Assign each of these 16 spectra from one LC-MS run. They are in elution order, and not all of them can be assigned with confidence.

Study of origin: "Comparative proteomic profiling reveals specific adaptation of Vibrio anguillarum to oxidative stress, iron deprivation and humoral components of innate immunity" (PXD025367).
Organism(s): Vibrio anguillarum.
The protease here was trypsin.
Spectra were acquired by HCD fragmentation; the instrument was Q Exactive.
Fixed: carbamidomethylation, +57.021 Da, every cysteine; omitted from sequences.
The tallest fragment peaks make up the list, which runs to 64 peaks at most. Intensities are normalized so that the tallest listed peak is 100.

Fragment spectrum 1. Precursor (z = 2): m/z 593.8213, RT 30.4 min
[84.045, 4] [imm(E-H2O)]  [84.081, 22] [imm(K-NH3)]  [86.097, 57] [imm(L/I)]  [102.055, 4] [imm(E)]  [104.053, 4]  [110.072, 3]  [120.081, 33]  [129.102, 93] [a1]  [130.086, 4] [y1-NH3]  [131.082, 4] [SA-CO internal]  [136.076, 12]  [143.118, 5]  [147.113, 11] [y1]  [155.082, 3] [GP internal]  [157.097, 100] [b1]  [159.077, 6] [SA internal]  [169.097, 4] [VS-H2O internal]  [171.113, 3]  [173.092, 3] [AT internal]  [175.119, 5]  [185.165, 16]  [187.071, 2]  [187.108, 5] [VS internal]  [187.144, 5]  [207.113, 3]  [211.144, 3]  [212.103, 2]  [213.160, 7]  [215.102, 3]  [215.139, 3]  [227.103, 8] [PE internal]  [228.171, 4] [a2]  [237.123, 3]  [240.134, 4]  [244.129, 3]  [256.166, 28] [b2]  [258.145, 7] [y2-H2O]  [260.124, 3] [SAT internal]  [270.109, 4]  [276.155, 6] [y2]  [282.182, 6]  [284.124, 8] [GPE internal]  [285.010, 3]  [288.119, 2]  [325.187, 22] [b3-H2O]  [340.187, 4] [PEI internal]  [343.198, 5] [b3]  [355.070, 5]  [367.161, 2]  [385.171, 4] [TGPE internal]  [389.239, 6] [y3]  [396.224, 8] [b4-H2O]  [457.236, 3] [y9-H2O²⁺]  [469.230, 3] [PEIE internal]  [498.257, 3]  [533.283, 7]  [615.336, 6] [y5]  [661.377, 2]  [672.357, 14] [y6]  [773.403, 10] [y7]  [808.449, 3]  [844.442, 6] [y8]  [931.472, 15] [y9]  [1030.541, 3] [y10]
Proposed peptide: [Carbamyl]-LVSATGPEIEK 90%

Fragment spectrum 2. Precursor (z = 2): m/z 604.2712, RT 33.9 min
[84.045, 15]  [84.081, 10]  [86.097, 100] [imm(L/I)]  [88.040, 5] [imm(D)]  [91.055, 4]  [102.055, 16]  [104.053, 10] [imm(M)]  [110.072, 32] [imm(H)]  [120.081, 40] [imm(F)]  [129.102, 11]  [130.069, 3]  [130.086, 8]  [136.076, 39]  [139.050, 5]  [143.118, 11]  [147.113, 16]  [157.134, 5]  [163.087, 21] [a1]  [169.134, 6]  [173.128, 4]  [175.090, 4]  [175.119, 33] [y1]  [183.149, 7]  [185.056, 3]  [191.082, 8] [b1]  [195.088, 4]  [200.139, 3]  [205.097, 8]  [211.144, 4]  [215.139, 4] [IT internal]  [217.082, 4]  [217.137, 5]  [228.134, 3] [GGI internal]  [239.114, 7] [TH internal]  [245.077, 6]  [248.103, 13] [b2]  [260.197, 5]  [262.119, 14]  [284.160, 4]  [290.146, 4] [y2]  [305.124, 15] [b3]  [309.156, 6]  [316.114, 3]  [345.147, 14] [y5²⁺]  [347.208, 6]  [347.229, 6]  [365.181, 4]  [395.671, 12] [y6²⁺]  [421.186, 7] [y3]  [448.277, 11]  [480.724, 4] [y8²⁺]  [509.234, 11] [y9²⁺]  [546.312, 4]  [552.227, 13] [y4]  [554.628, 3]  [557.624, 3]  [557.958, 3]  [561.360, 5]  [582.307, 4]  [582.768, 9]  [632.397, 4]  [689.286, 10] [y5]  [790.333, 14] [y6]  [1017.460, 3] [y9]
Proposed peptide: [Carbamyl]-FGGITHMMDR 85% or other 15%

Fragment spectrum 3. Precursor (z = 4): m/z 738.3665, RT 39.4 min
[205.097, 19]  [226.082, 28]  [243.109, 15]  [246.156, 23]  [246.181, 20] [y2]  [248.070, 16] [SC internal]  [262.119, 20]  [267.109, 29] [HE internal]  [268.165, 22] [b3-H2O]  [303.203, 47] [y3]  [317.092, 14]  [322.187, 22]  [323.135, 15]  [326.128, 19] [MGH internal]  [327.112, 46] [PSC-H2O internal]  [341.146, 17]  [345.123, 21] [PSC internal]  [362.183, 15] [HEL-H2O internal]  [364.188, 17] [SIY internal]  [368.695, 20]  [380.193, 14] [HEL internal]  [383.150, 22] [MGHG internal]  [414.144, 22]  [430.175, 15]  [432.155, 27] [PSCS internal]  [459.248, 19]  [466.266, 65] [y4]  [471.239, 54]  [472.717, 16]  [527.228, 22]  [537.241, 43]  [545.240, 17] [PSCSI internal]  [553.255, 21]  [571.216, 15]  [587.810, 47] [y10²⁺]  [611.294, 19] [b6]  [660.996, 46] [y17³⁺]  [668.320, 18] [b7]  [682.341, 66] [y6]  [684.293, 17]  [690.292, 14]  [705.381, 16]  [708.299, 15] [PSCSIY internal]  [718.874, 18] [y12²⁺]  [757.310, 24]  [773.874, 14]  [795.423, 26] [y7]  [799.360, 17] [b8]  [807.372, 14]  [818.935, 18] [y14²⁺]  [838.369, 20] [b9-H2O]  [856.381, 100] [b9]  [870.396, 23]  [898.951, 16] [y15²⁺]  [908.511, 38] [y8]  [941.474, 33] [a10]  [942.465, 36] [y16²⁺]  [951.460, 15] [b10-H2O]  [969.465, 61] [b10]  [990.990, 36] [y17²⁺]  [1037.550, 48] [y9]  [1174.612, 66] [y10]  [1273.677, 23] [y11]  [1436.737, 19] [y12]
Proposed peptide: VSVMGHGMGIPSCSIYVHELISEYGVK as its M+1 isotope 99%

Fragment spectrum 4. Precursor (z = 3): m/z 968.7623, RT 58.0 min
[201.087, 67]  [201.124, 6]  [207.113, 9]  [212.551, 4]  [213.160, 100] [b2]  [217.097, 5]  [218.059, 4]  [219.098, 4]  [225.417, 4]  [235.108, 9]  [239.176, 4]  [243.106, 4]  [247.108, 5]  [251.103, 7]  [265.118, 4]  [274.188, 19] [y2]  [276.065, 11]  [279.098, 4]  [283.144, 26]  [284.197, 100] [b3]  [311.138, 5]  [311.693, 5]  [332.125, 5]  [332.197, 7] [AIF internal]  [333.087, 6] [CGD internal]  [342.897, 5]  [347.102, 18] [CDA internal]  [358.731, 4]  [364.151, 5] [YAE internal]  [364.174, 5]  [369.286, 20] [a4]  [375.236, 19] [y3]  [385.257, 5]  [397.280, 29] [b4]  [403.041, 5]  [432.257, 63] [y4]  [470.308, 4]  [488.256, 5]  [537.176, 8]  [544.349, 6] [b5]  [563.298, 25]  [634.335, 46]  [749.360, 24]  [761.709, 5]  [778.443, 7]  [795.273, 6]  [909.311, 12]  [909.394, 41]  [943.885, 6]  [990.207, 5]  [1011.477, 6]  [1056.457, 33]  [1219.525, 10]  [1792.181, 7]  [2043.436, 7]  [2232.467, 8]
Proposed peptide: LVAIFGCGDQEDYAEYFCDAM[Oxidation]GTVR as its M+1 isotope 85% or other 15%

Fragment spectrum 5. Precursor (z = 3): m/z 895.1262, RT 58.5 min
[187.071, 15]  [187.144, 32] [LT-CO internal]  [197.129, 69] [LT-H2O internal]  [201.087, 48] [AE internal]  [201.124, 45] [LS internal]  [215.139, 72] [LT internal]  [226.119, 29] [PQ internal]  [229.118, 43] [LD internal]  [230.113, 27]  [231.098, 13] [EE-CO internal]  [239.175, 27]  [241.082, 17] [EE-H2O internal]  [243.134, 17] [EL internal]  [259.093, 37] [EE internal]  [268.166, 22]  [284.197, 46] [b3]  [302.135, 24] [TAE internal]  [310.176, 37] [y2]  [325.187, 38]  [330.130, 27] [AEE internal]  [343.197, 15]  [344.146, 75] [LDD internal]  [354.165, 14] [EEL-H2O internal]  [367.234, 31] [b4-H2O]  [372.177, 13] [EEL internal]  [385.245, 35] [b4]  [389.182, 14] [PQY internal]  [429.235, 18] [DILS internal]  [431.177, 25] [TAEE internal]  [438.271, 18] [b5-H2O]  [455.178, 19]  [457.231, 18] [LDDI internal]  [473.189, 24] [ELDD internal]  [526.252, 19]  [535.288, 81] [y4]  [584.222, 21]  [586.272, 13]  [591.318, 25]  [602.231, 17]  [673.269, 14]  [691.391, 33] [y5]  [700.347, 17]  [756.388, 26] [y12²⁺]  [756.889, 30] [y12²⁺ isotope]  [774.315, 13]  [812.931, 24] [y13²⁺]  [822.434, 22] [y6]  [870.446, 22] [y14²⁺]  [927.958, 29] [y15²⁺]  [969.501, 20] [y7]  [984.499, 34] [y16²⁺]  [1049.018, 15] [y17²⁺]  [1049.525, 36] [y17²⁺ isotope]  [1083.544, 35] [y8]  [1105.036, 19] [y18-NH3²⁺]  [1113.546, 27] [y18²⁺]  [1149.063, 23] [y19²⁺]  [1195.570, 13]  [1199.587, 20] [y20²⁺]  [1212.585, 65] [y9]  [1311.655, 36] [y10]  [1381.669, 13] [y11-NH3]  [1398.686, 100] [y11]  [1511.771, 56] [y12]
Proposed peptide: GLLTAEELDDILSVENFMRPQYK as its M+2 isotope 99%

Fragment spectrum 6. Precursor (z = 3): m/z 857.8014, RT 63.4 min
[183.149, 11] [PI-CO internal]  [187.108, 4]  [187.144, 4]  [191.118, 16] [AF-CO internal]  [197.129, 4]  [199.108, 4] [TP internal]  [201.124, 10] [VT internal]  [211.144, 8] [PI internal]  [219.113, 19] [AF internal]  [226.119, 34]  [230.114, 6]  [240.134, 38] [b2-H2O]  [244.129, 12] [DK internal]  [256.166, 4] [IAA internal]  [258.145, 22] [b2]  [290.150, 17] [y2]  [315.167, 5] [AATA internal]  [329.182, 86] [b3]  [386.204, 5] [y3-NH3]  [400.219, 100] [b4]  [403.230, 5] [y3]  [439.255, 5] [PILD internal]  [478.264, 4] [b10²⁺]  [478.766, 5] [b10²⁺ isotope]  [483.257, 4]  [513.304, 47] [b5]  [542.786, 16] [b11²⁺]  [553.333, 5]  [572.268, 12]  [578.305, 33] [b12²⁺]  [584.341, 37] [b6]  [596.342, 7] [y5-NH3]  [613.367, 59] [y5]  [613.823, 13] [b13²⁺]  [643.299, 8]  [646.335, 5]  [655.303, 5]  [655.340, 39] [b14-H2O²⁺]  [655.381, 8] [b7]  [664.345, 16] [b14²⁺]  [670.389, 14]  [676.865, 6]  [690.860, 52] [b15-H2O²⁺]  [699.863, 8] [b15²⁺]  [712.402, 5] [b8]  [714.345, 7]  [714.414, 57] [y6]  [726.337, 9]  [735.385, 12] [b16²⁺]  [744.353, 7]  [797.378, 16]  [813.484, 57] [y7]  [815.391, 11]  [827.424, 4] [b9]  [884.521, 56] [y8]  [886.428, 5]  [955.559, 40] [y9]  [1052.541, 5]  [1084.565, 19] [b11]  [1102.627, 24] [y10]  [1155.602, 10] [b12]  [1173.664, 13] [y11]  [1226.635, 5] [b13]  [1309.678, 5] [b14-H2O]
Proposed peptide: [Carbamyl]-TIAAIAAGDKEAATAAFAAVTPILDR 90%

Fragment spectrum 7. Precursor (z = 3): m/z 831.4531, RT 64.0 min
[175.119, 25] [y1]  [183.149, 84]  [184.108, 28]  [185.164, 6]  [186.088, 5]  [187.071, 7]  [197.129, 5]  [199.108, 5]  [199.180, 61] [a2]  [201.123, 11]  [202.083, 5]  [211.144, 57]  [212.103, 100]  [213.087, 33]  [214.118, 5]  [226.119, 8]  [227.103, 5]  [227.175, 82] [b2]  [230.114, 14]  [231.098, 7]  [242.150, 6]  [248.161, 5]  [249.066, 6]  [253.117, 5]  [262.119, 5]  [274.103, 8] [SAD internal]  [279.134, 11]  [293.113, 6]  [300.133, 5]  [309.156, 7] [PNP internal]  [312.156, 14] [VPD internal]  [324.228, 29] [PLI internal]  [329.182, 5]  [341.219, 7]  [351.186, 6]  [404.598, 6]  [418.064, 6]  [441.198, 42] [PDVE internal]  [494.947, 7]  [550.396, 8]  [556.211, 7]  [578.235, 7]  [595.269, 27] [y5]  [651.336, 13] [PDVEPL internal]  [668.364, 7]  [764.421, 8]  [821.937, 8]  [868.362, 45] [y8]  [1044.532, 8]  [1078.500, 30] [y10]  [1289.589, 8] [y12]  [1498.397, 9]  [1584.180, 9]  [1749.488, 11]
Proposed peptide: LIVPDVEPLILPNPISADMSAMR as its M+1 isotope 90%

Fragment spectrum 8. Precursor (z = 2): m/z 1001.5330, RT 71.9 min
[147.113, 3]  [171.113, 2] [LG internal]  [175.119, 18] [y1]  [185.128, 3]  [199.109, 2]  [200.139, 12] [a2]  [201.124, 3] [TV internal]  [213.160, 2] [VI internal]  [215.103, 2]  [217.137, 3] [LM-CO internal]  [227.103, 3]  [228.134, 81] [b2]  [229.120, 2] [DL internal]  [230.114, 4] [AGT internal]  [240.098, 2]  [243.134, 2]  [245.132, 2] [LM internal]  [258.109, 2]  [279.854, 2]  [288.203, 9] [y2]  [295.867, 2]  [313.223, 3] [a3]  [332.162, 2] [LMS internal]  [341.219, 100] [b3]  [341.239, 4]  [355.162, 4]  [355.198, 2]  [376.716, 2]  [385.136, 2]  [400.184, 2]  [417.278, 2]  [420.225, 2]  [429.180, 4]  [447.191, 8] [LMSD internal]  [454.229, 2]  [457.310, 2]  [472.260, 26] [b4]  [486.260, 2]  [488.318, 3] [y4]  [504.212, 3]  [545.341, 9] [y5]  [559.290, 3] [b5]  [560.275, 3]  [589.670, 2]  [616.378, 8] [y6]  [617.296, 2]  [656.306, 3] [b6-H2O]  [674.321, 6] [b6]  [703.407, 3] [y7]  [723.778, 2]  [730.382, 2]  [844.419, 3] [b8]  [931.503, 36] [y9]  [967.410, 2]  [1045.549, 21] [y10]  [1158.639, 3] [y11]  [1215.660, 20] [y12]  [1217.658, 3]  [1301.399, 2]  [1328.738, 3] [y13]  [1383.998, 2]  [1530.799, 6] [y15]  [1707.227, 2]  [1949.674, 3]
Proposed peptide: [Carbamyl]-AILMSDLGLNPMSAGTVIR 90%

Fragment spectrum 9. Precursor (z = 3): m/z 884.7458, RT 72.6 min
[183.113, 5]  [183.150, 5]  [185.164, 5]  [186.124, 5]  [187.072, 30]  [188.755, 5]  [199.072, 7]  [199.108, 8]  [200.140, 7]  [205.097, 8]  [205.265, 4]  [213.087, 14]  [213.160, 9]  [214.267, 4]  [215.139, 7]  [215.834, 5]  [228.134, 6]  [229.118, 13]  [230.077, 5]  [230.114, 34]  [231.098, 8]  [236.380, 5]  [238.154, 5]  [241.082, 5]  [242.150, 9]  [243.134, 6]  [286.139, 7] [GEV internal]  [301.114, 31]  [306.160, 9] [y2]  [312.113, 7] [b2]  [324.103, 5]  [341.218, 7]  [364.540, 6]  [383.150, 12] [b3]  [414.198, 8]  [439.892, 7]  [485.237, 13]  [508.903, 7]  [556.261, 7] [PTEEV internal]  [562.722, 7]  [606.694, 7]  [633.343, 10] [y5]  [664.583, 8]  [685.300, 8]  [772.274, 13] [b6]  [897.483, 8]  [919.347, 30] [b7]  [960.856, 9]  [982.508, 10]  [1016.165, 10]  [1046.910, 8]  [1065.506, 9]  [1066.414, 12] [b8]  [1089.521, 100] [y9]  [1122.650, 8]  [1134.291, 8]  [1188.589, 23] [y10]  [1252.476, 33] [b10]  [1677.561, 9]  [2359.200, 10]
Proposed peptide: [Carbamyl]-MHAMEEFFGEVLVPTEEVVEMR 40% or other 60%

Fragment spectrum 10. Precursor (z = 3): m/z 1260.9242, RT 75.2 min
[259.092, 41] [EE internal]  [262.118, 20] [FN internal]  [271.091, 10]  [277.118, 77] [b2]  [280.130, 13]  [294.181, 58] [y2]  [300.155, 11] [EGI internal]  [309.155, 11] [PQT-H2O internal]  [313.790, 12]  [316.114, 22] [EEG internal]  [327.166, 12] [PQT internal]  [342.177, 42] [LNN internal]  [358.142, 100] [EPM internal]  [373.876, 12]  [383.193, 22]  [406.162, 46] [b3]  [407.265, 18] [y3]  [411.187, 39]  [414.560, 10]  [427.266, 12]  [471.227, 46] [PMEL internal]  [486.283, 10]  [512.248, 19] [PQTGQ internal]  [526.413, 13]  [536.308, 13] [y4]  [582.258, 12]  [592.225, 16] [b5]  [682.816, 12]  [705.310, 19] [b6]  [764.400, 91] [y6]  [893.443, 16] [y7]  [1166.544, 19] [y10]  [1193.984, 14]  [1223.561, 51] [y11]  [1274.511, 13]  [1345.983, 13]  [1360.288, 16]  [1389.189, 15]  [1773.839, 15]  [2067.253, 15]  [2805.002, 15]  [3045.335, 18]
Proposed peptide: FEEEGIFNPQTGQSFLNNILEM[Oxidation]GGSEEPMELFK as its M+3 isotope 85% or other 15%

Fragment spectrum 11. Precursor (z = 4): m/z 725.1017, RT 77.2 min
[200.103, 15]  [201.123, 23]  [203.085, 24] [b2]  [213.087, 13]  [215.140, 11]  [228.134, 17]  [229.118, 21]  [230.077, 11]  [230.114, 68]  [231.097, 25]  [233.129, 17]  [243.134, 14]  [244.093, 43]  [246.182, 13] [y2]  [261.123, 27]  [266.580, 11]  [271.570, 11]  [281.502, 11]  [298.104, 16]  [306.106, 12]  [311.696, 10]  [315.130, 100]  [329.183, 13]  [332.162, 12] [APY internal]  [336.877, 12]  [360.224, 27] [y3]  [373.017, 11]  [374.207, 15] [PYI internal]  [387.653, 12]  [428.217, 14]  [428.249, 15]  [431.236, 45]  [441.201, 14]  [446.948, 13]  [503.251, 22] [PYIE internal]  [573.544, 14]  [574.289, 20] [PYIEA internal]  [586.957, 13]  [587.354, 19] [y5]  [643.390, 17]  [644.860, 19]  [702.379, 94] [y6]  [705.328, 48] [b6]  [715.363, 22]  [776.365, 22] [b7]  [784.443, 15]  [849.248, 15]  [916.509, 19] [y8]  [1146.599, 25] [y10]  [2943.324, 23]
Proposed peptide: MAPYIEAMCAAIAQ[Deamidated]DLETTLDNINVK as its M+1 isotope 75% or MAPYIEAMCAAIAQDLETTLDNINVK as its M+2 isotope 15%
The extra dalton could be deamidation or an isotope peak.

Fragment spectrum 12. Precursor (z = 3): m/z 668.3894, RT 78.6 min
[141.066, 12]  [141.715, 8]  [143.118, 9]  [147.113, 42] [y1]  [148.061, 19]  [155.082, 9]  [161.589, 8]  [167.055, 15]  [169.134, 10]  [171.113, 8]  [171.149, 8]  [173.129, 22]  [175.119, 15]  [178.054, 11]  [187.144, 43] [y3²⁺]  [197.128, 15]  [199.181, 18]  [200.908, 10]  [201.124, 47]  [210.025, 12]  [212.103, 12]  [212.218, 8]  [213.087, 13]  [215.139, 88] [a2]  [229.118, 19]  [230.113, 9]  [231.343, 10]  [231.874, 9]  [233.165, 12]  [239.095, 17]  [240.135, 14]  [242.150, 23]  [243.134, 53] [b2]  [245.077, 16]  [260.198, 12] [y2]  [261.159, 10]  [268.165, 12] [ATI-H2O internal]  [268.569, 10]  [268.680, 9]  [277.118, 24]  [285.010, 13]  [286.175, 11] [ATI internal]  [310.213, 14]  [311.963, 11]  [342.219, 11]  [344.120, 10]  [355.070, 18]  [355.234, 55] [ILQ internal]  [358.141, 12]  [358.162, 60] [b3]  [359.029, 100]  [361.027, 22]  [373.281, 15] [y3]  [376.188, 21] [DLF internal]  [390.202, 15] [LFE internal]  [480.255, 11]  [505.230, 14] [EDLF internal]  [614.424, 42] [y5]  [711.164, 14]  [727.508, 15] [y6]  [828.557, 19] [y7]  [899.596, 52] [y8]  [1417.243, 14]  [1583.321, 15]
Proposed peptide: IEDLFEVGTVATILQLLK as its M+1 isotope 99%

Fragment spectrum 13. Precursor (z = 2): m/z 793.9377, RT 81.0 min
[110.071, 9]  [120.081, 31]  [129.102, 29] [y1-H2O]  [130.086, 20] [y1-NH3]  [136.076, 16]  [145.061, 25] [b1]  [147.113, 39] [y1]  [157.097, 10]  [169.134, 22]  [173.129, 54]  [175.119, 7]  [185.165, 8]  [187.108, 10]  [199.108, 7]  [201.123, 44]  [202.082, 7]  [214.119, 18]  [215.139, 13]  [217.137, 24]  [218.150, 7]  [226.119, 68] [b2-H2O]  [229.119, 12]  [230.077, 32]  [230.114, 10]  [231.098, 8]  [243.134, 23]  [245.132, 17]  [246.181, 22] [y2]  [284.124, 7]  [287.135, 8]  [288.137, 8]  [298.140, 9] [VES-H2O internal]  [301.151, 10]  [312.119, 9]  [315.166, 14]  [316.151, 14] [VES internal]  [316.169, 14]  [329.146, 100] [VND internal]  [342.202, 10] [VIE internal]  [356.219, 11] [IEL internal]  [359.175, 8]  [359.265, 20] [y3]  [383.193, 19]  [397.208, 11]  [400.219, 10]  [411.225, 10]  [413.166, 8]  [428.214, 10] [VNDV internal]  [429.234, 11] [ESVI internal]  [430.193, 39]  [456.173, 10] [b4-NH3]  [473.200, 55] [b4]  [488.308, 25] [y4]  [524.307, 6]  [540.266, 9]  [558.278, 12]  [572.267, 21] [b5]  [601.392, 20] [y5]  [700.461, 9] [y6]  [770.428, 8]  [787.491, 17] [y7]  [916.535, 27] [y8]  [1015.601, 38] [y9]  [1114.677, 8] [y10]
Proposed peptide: [Carbamyl]-TVNDVVESVIELVK 40% or other 60%

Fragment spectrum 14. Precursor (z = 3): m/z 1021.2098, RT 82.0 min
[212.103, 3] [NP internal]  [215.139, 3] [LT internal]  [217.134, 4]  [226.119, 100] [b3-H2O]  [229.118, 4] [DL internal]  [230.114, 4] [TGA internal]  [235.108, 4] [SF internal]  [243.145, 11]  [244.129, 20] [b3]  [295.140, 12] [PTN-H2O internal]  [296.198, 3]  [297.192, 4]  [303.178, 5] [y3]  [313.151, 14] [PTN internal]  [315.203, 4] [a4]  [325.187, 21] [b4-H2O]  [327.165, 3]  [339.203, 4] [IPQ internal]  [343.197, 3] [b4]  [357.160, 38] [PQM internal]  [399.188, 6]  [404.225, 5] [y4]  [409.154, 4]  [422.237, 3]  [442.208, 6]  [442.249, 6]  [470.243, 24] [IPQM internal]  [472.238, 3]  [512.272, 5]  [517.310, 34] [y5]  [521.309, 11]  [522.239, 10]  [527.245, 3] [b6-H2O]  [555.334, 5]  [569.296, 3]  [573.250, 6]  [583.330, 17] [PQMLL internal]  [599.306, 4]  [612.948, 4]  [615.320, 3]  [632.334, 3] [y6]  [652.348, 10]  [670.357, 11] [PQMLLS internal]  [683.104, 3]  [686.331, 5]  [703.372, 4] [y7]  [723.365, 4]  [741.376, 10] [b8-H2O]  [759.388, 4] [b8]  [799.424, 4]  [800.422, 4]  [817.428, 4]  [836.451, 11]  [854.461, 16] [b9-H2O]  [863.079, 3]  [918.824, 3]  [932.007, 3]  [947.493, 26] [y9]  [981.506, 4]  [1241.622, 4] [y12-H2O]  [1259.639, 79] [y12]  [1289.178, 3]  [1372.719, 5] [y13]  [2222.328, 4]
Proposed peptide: AATVSDLTIPQMLLSFIPTNPFADLTGAR as its M+1 isotope 85% or other 15%

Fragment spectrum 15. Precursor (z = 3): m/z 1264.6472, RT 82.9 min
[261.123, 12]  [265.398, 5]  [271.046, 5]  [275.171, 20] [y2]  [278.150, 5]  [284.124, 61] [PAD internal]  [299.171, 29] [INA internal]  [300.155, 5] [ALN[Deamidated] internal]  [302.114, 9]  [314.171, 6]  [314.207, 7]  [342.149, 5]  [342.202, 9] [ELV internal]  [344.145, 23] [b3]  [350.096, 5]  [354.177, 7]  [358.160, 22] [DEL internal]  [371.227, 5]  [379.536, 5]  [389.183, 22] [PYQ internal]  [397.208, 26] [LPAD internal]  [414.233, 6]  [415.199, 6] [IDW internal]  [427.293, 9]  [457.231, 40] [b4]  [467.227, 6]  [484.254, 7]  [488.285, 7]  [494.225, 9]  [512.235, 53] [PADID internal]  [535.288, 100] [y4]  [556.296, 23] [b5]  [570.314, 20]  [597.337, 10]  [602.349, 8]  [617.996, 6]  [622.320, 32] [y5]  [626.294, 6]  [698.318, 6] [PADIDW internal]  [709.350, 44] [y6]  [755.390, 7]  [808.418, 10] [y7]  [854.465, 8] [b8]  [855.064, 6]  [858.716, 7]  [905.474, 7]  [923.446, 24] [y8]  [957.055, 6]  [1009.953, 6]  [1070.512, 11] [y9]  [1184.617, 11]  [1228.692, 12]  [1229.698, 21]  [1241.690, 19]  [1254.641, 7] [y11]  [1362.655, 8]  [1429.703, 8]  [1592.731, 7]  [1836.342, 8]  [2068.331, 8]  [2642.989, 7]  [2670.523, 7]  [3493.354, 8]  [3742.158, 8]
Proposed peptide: VDELVINALN[Deamidated]ASAQLPADIDWLSSALFDVSSPYQK as its M+1 isotope 45% or VDELVINALNASAQLPADIDWLSSALFDVSSPYQK as its M+2 isotope 30% or VDELVINALNASAQ[Deamidated]LPADIDWLSSALFDVSSPYQK as its M+1 isotope 15%
The extra dalton could be deamidation or an isotope peak.

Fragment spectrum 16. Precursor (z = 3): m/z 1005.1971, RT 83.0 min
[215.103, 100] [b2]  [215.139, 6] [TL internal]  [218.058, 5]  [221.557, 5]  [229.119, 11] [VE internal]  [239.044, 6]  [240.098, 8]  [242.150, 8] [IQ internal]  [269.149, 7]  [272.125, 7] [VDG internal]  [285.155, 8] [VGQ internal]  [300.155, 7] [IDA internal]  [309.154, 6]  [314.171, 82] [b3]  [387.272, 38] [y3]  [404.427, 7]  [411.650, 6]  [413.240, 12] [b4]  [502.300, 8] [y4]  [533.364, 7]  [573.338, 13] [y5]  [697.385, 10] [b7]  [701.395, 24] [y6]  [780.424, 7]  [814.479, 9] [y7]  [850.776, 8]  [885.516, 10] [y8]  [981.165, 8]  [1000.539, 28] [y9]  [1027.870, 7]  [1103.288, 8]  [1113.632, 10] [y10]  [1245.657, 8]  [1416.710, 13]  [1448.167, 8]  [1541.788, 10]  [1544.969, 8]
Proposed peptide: DVVVGQVELATLEQVDGM[Oxidation]IDAIQADLVR as its M+1 isotope 90%